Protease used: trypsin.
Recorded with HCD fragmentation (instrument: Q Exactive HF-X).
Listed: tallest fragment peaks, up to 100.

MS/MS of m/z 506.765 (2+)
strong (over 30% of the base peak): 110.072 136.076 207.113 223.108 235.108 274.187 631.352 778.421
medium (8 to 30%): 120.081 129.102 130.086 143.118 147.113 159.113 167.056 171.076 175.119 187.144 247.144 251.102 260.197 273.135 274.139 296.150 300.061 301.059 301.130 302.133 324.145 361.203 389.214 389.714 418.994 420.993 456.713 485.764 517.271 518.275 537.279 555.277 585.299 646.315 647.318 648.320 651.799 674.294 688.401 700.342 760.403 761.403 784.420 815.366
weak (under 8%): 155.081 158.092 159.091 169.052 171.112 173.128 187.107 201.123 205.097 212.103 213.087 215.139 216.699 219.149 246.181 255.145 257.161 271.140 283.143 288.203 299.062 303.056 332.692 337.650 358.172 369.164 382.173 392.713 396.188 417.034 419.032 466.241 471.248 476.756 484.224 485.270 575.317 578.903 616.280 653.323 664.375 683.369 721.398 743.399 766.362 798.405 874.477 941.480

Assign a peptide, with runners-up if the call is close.
AYFK(+114.04)DVR, probability 99%

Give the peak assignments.
120.08 (Imm-F) | 136.08 (Imm-Y) | 158.09 (y1-17) | 175.12 (y1) | 207.11 (a2) | 235.11 (b2) | 257.16 (y2-17) | 274.19 (y2) | 358.17 (internal K(+114.04)D) | 382.17 (b3) | 389.21 (y3) | 389.71 (y5^2) | 471.25 (y6^2) | 631.35 (y4) | 760.40 (y5-18) | 778.42 (y5) | 941.48 (y6)

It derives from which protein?
Regulator of G protein signalling superfamily (A0A0F7SGX8), residues 62 to 68.